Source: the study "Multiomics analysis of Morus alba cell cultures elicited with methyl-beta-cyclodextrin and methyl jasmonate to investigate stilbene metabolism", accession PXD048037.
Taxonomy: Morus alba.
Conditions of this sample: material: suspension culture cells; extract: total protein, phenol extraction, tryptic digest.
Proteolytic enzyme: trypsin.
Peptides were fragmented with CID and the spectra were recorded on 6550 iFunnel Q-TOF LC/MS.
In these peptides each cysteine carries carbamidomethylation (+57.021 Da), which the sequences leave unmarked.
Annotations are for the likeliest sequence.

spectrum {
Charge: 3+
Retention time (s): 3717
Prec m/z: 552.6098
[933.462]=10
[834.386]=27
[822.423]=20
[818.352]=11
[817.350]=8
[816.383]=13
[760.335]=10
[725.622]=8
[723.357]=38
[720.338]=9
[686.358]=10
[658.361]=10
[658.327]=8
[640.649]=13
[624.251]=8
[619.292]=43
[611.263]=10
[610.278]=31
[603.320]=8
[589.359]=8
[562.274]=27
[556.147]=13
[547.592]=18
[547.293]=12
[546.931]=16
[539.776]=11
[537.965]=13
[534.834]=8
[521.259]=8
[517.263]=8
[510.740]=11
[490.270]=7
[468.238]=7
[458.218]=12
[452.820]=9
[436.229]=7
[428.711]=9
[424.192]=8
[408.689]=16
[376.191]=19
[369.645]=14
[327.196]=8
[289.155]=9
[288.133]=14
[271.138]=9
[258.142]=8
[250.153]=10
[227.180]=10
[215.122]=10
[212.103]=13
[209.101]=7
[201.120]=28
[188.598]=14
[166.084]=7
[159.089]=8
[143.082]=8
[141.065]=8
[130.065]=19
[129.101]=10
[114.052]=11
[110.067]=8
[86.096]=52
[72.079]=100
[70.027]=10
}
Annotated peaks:
376.19 → y4
188.60 → y4 2+
562.27 → y5
619.29 → y6
720.34 → y7
834.39 → y8
933.46 → y9
424.19 → b5
610.28 → b6
723.36 → b7
822.42 → b8
816.38 → y8-H2O
817.35 → y8-NH3
408.69 → y8-H2O 2+
458.22 → y9-H2O 2+
510.74 → b10-NH3 2+
546.93 → precursor-NH3 3+
72.08 → imm. V
86.10 → imm. L/I
159.09 → imm. W
Possible identities: {"HGATGWLVNTGWSGGR": "99%"}
Mods: none; Molecular formula: C73H106N24O21; Matched intensity: 52%; Cleavages seen: 8 of 15; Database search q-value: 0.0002; Neutral mass: 1654.808 Da; Order not fixed by the main ion series: H1-G5, S13-R16